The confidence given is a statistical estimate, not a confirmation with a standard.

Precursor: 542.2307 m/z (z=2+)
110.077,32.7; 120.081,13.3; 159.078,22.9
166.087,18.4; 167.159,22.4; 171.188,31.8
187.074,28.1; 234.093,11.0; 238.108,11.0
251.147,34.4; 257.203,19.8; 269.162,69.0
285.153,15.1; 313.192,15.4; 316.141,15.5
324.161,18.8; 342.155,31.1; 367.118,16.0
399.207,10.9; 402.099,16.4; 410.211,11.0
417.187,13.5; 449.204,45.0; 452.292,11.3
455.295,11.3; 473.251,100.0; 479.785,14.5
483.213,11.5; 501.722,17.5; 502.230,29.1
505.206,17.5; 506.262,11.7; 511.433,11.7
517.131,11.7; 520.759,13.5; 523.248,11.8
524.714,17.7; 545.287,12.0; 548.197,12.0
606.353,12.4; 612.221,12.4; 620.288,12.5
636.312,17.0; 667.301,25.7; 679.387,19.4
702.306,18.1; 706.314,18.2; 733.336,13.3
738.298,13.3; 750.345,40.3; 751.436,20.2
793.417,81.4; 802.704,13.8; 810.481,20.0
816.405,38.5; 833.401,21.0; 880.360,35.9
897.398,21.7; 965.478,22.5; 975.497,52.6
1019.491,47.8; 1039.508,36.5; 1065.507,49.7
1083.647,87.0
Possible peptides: {"GEM[+15.9949]NYGFHL": "99%"}
Modified residues: oxidation on M3
Monoisotopic mass: 1082.4491 Da
Precursor error: -2.1 ppm
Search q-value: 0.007
Protein's organism: Homo sapiens
Neutral mass: 1082.447 Da
Order not shown by the fragments: G1-E2, G6-F7, H8-L9
Peak assignments: y4 473.251; y2 269.162; y7²⁺ 449.204; y6 750.345; y7-NH3 880.360; y2-H2O 251.147; int. GFH 342.155; b2 187.074; a2 159.078; y7 897.398; y7-CH4SO 833.401; y8-NH3²⁺ 505.206; y5 636.312; immonium F 120.081; y6-NH3 733.336

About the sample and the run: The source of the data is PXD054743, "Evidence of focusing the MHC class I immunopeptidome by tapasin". The biological source of the sample is Homo sapiens. Recorded for this sample: strain: LCL 721.220; material: B-lymphoblast cell line; genotype: HLA-B*44:05 W147A mutant with tapasin; extract: MHC class I immunoaffinity purified peptides, acid eluted; fraction: 4. Undigested sample; no protease applied. Acquisition instrument: TripleTOF 5600.